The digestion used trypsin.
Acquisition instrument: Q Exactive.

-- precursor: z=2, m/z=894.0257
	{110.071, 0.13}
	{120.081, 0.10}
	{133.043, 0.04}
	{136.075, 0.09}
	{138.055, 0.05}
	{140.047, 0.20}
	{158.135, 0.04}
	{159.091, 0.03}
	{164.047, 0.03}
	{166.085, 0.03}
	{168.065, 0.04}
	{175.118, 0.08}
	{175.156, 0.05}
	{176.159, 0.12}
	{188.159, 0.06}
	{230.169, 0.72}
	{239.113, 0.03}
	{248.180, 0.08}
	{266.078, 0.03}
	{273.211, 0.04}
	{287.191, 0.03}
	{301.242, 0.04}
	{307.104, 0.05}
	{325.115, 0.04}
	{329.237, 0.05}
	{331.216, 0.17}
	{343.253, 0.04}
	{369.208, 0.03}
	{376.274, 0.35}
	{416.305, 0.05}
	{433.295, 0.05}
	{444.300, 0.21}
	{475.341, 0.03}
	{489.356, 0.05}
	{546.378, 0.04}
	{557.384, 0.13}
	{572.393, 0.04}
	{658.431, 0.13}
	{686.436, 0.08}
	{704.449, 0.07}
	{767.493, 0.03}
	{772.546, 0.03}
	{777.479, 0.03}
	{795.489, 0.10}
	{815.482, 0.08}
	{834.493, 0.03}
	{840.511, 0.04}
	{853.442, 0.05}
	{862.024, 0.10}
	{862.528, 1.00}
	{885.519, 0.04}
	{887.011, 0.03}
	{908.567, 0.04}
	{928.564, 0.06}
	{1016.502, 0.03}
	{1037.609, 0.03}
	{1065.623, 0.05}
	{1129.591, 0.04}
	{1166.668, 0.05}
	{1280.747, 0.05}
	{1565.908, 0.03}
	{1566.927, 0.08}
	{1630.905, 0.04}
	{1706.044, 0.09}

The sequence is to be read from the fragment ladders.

Taking the precursor at m/z 894.0257 with its charge of 2+, we get a neutral mass of 1786.037 Da.

b series | from N-terminus | start H+ (1.007):
b1 331.216: +330.209 = T with the terminal +229.16
b2 444.300: +113.084 = L/I
b3 557.384: +113.084 = L/I
b4 658.431: +101.047 = T
b5 795.489: +137.058 = H
b6 908.567: +113.078 = L/I
b7 1037.609: +129.042 = E
From the last b ion to the whole peptide (MH+ - H2O): 731.42 = an unread stretch

These singly charged ions give only part of the sequence: [TMT6plex]-TLLTHLE<gap 731.42>. Mass does not tell L from I, so L stands for either.

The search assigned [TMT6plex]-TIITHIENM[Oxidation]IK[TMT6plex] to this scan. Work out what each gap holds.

Gap 731.42 -> NM[Oxidation]IK[TMT6plex] (731.420)
Total: 1786.043 Da calculated, 1786.037 Da from the precursor.

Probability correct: 0.99
Fragment assignments: 376.27 is y1, 489.36 is y2, 331.22 is b1, 444.30 is b2, 557.38 is b3, 658.43 is b4, 795.49 is b5, 908.57 is b6, 1037.61 is b7, 572.39 is y3-CH4SO, 686.44 is y4-CH4SO, 815.48 is y5-CH4SO, 928.56 is y6-CH4SO, 1065.62 is y7-CH4SO, 1166.67 is y8-CH4SO, 777.48 is b5-H2O, 416.31 is a2, 767.49 is a5, 862.02 is parent-CH4SO++, 885.52 is parent-NH3++, 110.07 is H immonium, 230.17 is whole tag